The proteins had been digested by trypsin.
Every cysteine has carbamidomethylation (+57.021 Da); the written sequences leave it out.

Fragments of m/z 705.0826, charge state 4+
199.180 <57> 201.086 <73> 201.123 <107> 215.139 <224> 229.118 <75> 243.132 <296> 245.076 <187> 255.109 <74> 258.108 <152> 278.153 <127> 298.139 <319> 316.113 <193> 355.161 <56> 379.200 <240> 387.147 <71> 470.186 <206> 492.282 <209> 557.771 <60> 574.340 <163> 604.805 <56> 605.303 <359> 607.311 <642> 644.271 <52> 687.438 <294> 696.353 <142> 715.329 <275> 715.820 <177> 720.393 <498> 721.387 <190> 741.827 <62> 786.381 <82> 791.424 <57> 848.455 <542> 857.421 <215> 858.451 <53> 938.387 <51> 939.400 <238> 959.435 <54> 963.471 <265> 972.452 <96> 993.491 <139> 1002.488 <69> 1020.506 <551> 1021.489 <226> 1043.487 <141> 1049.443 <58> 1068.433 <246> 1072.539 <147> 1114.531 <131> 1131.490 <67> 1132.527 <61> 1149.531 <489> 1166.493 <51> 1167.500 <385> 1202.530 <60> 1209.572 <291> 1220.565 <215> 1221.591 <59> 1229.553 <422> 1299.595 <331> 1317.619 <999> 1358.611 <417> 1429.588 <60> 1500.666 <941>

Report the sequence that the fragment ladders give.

Precursor neutral mass is 2816.301 Da (m/z 705.0826, charge state 4+).

The y series goes from the C-terminus, and its starting value is water plus a proton (19.018):
y2 278.153: +259.135 = possibly K + M (order not shown)
y3 379.200: +101.047 = T
y4 492.282: +113.082 = L/I
y5 607.311: +115.029 = D
y6 720.393: +113.082 = L/I
y7 791.424: +71.031 = A
y8 848.455: +57.031 = G
y9 963.471: +115.016 = D
y10 1020.506: +57.035 = G
y11 1149.531: +129.025 = E
y12 1220.565: +71.034 = A
y13 1317.619: +97.054 = P
Final y -> MH+: 1499.69 = a gap (residues unknown)

b ions read from the N-terminal end; the starting point is a proton (1.007):
b 857.421: +856.414 = a gap (residues unknown)
b 972.452: +115.031 = D
b 1043.487: +71.035 = A
b 1114.531: +71.044 = A
b 1229.553: +115.022 = D
b 1358.611: +129.058 = E
b 1500.666: +142.055 = possibly A + A

The steps fix (856.414 Da)DAADE(142.055 Da)PAEGDGALDLT(259.135 Da), where a mass stands for residues that they leave open. L = Leu or Ile.

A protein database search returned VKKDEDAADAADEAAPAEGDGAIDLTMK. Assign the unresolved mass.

VKKDEDAA accounts for the 856.414 gap (calc. 856.429).
AA accounts for the 142.055 gap (calc. 142.074).
MK accounts for the 259.135 gap (calc. 259.135).
Total: 2816.302 Da calculated, 2816.301 Da from the precursor.

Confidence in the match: near certain
Explained peaks: y(2)+ = 278.153; y(3)+ = 379.200; y(4)+ = 492.282; y(5)+ = 607.311; y(6)+ = 720.393; y(7)+ = 791.424; y(8)+ = 848.455; y(9)+ = 963.471; y(10)+ = 1020.506; y(11)+ = 1149.531; y(12)+ = 1220.565; y(13)+ = 1317.619; b(8)+ = 857.421; b(9)+ = 972.452; b(10)+ = 1043.487; b(11)+ = 1114.531; b(11)++ = 557.771; b(12)+ = 1229.553; b(13)+ = 1358.611; b(14)++ = 715.329; b(15)+ = 1500.666; b(22)++ = 1049.443; y(10)-H2O+ = 1002.488; y(11)-NH3+ = 1132.527; y(13)-H2O+ = 1299.595; y(16)-NH3++ = 786.381; b(15)-H2O++ = 741.827; internal EA = 201.086; internal ID-CO = 201.123; internal LT = 215.139; internal ID = 229.118; internal DE = 245.076; internal DAA = 258.108; internal PAE = 298.139; internal EDA = 316.113; internal PAEG = 355.161; internal EDAA = 387.147; internal PAEGD = 470.186